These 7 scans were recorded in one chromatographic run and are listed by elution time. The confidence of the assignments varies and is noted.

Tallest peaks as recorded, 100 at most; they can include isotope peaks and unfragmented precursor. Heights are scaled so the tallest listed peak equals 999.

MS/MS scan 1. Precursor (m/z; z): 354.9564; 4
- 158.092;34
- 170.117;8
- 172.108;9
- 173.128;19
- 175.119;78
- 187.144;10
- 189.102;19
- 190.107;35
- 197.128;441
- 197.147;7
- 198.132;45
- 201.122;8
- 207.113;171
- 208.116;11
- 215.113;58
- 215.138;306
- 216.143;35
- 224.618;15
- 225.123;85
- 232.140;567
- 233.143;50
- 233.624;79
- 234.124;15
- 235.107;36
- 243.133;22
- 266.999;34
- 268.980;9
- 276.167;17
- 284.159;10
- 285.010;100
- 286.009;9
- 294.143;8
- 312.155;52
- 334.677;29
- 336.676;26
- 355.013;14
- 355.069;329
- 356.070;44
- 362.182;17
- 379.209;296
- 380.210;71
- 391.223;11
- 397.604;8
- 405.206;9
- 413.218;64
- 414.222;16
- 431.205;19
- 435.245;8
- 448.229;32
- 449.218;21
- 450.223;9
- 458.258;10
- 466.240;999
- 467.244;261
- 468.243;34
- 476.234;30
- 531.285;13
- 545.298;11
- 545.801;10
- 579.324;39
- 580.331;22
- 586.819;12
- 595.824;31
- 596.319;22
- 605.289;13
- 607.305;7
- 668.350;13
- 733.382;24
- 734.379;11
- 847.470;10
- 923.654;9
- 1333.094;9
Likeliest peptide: ILTDKLKEAETR
Assignment confidence: very likely
Peaks accounted for: y1-NH3 158.092, y1 175.119, y2 276.167, y5-H2O++ 294.143, y3 405.206, y11+++ 435.245, y9++ 545.298, y9++ 13C 545.801, y10-H2O++ 586.819, y10++ 595.824, y5 605.289, y6 733.382

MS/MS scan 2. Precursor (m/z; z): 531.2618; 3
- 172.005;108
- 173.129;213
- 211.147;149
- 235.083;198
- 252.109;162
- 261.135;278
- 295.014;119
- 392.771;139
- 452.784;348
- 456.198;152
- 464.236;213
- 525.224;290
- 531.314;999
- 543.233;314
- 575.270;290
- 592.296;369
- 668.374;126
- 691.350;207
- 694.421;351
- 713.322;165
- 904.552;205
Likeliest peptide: NHGFSLGSTVQSETK
Assignment confidence: very likely
Protein: Guanylate-binding protein 3 (Gbp3, Q61107); Protein's organism: Mus musculus
Peaks accounted for: b2-NH3 235.083, b2 252.109, b4 456.198, y4 464.236, b5-H2O 525.224, b5 543.233, y5-NH3 575.270, y5 592.296

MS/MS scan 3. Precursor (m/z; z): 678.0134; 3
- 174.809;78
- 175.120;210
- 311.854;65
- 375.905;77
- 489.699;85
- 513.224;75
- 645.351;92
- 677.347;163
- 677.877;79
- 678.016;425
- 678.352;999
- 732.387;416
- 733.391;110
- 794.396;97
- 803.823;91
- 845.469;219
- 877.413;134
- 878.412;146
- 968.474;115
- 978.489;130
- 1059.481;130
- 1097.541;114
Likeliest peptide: SSRIEEQNDKISDLIER
Assignment confidence: very likely
Protein: FK506-binding protein 15 (Fkbp15, Q6P9Q6); Protein's organism: Mus musculus
Peaks accounted for: y1 175.120, y5 645.351, p+++ 678.016, p+++ 13C 678.352, y6 732.387, y6 13C 733.391, y7 845.469, b9 1059.481

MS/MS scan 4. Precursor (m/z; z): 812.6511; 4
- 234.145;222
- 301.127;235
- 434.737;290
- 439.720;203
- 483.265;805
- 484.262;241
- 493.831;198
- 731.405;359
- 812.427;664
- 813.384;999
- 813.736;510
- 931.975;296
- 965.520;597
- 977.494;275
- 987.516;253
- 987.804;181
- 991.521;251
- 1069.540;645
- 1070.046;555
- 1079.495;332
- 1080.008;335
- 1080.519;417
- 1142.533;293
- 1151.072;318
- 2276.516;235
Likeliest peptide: VPSSIQDLHLPTQEAFSSTEDPHNQAIASK
Assignment confidence: toss-up
Peaks accounted for: y2 234.145, y8++ 434.737, y9++ 483.265, y7 731.405, y9 965.520, b9 977.494, y20++ 1079.495

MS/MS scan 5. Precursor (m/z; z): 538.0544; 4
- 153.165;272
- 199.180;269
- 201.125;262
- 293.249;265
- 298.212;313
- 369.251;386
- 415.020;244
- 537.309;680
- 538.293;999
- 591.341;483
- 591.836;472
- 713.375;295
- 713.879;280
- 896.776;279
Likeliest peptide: LLAALLEDEGGNGRPLLQAAK
Assignment confidence: toss-up
Peaks accounted for: a2 199.180, y2-NH3 201.125, b3 298.212, b4 369.251, y12++ 591.341, y14++ 713.375, y14++ 13C 713.879

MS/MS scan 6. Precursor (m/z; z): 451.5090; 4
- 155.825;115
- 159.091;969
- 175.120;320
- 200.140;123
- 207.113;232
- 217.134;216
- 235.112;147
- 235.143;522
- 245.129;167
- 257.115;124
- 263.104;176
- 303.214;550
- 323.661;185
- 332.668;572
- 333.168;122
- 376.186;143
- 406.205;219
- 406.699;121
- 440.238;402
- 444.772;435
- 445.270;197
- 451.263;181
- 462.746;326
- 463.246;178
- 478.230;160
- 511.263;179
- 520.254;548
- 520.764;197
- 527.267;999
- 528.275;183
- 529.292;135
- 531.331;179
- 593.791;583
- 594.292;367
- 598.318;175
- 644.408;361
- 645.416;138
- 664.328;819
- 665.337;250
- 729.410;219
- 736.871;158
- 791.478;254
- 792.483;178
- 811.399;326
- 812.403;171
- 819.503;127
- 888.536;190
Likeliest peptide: TGIKESLWPFLIDKR
Assignment confidence: near certain
Protein: Methionine adenosyltransferase 2 subunit beta (Mat2b, Q99LB6); Protein's organism: Mus musculus
Peaks accounted for: immonium W 159.091, y1 175.120, y2 303.214, y7++ 444.772, y7++ 13C 445.270, b5 529.292, y4 531.331, b6-H2O 598.318, y5 644.408, y5 13C 645.416, b7 729.410, y6 791.478, y6 13C 792.483, y7 888.536
Probably co-isolated: VYADGIFDLFHSGHAR/4 at m/z 451.97, with y4 440.238, y5 527.267, y6 664.328, y7 811.399

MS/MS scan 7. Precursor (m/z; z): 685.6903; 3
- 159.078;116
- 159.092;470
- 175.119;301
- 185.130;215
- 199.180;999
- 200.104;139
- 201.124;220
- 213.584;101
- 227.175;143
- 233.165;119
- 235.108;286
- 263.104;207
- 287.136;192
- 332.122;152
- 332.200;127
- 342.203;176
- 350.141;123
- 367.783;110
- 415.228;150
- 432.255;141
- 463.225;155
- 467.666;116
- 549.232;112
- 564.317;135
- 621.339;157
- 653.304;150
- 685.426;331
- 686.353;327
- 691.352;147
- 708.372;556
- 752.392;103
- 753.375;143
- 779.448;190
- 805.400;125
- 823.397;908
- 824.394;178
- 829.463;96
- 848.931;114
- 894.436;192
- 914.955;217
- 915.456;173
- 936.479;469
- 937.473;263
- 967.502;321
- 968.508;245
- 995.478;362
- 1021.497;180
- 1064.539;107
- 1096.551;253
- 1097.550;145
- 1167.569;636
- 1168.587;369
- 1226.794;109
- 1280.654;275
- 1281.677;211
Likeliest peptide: LIDFSAQIAEGMAYIERK
Assignment confidence: very likely
Protein: Tyrosine-protein kinase Lyn (Lyn, P25911); Protein's organism: Mus musculus
Peaks accounted for: a2 199.180, b2 227.175, int. SAQ 287.136, b3 342.203, y3-NH3 415.228, y3 432.255, y6 779.448, y15-NH3++ 848.931, y16++ 914.955, y16++ 13C 915.456, y8 967.502, y8 13C 968.508, y9 1096.551, y9 13C 1097.550, y10 1167.569, y11 1280.654

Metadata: Species of origin: Mus musculus. Proteins were cut into peptides with trypsin. Recorded with HCD fragmentation (instrument: Orbitrap Exploris 480).